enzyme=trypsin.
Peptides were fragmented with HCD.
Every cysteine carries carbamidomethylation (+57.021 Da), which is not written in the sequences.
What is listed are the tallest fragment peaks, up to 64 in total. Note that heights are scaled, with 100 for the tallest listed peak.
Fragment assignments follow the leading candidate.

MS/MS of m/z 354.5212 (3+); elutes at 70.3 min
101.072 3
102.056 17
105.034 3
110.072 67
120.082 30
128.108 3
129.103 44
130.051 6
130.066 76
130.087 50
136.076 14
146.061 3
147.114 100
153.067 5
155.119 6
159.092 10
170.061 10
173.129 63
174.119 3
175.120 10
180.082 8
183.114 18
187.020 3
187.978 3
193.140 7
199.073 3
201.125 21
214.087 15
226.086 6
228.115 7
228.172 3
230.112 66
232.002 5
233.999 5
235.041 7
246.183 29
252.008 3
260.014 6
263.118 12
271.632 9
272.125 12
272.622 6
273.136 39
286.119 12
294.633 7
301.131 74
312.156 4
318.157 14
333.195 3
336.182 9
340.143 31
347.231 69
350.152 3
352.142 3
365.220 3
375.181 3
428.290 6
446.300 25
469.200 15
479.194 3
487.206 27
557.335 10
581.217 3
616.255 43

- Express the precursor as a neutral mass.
  Neutral mass = 3 × (m/z − 1.00728) = 1060.542 Da.

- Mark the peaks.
  147.114: y_1 +K
246.183: y_2 +V
347.231: y_3 +T
174.119: y_3²⁺
446.300: y_4 +V
301.131: b_2 +HY
616.255: b_4 +WE
129.103: y_1-H2O
130.087: y_1-NH3
228.172: y_2-H2O
428.290: y_4-H2O
557.335: y_5-H2O
469.200: b_3-H2O
273.136: a_2
173.129: internal VT-CO
183.114: internal VT-H2O
201.125: internal VT
350.152: internal YW
479.194: internal YWE
102.056: imm(E)
110.072: imm(H)
136.076: imm(Y)
159.092: imm(W)

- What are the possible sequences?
  HYWEVTVK
Est. probability: 99%

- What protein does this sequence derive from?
  SPRY domain-containing protein 4 (SPRYD4, Q8WW59), residues 88 to 95.